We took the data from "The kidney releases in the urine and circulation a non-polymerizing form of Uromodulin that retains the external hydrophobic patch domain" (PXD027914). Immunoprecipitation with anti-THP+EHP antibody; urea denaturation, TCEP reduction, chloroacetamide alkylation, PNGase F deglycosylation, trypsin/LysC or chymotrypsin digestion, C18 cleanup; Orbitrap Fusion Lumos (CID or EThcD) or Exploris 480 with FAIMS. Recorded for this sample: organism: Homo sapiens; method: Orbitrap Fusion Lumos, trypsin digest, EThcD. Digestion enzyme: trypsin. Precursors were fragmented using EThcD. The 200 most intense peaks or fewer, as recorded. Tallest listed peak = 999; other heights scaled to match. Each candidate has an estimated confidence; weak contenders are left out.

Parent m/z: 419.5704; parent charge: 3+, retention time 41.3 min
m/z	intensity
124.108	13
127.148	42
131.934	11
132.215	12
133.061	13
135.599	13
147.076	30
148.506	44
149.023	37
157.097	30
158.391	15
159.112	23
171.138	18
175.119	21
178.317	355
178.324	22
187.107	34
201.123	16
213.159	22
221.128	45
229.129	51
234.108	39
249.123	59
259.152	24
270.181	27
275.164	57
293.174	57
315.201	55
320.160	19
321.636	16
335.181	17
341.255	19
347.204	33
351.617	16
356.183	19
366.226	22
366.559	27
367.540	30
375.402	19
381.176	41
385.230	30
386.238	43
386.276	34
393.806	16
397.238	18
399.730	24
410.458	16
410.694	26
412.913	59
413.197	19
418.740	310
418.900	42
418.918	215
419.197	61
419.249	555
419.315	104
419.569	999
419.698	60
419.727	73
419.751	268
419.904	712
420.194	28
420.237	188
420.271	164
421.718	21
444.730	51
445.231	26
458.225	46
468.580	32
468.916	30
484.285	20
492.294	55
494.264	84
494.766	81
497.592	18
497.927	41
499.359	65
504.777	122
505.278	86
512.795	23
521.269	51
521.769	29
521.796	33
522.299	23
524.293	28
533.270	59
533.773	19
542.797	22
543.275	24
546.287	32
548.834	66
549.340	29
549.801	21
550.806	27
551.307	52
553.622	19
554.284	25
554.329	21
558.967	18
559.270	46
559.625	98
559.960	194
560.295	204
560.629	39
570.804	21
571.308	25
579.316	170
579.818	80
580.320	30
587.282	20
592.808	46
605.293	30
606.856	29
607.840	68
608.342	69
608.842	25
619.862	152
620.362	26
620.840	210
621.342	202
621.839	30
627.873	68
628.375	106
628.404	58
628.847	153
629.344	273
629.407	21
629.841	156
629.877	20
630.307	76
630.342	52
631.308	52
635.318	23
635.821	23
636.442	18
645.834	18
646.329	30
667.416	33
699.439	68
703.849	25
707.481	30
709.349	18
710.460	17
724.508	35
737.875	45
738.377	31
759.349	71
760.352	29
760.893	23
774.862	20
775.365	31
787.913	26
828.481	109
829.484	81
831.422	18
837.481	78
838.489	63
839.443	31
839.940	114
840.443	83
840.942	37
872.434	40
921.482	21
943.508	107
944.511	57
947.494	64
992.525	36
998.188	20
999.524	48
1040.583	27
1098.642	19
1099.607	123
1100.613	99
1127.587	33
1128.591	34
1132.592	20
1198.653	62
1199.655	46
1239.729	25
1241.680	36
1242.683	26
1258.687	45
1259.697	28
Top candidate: VGLVLEAEDRR - confident
Error: +0.7 ppm
Matched intensity: 24%
Order taken from the database: none
Matched peaks: {"175.119": "y1", "646.329": "y5", "775.365": "y6", "444.730": "y7^2", "494.264": "y8^2", "550.806": "y9^2", "367.540": "y9^3", "579.316": "y10^2", "315.201": "z2", "559.270": "z4", "759.349": "z6", "872.434": "z7", "542.797": "z9^2", "571.308": "z10^2", "157.097": "b2", "270.181": "b3", "386.276": "c4", "499.359": "c5", "699.439": "c7", "828.481": "c8", "943.508": "c9", "1099.607": "c10", "570.804": "y10-NH3^2", "760.352": "z6+H", "419.569": "precursor^3", "628.847": "precursor^2", "445.231": "y7^2 isotope", "494.766": "y8^2 isotope", "579.818": "y10^2 isotope", "580.320": "y10^2 2nd isotope", "829.484": "c8 isotope", "944.511": "c9 isotope", "1100.613": "c10 isotope"}